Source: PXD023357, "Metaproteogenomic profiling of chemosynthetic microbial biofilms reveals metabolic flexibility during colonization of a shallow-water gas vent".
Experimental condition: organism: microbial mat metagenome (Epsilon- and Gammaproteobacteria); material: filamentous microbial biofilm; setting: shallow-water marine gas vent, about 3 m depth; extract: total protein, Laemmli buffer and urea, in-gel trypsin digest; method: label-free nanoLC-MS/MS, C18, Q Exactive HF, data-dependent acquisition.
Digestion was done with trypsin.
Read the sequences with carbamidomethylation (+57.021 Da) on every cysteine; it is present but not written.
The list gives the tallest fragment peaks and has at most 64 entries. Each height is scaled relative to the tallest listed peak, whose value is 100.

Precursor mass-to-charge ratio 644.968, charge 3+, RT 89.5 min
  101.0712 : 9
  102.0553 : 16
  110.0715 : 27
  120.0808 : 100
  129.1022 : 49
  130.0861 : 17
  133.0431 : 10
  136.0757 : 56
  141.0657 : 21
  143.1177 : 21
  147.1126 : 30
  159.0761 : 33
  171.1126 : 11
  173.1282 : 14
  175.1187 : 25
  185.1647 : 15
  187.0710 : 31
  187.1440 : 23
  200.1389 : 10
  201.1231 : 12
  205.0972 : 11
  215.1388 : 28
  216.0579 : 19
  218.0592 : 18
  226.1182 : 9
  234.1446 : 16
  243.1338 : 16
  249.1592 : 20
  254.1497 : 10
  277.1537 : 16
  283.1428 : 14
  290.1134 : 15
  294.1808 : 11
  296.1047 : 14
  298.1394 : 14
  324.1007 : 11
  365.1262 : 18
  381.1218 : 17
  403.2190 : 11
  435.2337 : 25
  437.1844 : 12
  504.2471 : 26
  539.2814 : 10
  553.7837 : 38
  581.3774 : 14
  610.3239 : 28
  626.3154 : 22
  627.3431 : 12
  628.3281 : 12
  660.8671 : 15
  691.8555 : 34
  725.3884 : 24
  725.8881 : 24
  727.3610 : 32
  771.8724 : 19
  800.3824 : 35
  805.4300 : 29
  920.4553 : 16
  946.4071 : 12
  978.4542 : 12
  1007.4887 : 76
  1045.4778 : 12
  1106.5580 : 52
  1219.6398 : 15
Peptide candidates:
1. GEFGCYIVSDGANKPYR (about even)
2. GEFGCYLVSDGANKPYR (about even)
These differ only by I and L, which have the same mass.
Interpreted peaks (top candidate):
m/z 120.0808: imm(F)
m/z 1007.4887: y9
m/z 136.0757: imm(Y)
m/z 1106.5580: y10
m/z 553.7837: y10²⁺
m/z 800.3824: y14²⁺
m/z 691.8555: y12²⁺
m/z 159.0761: a2
m/z 187.0710: b2
m/z 805.4300: y7
m/z 610.3239: y11²⁺
m/z 504.2471: y9²⁺
m/z 435.2337: y3
m/z 175.1187: y1
m/z 249.1592: int YI-CO
m/z 771.8724: y13²⁺
m/z 218.0592: int GC
m/z 365.1262: int FGC
m/z 381.1218: int GCY
m/z 277.1537: int YI
m/z 102.0553: imm(E)
m/z 920.4553: y8
m/z 1219.6398: y11
m/z 296.1047: int CY-CO
m/z 437.1844: int CYI
m/z 403.2190: y7²⁺
m/z 205.0972: int FG
m/z 324.1007: int CY
m/z 133.0431: imm(C(cam))